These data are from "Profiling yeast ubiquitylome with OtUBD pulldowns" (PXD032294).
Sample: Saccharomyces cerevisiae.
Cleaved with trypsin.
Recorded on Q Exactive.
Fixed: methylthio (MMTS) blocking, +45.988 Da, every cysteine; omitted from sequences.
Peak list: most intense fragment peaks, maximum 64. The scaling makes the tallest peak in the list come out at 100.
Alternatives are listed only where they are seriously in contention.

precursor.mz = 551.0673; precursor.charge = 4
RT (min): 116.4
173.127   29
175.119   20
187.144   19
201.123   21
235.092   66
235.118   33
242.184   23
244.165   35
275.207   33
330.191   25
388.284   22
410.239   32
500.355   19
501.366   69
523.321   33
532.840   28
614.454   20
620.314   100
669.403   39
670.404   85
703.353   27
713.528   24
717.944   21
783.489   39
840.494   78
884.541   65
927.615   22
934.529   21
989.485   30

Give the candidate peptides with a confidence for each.
HPLTGGGM(ox)TVGLHDVVLLIKK
Posterior probability: 0.99

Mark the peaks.
235.118 b2; 275.207 y2; 330.191 b3-H2O; 388.284 y3; 501.366 y4; 532.840 y9^2; 614.454 y5; 620.314 b7; 713.528 y6; 717.944 y13^2; 927.615 y8

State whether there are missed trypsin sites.
The sequence shows 1: after K20.

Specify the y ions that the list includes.
y2, y3, y4, y5, y6, y8, y9 and y13.

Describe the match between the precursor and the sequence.
Taking 551.0673 as the calculated m/z, the error equals 0.0 ppm.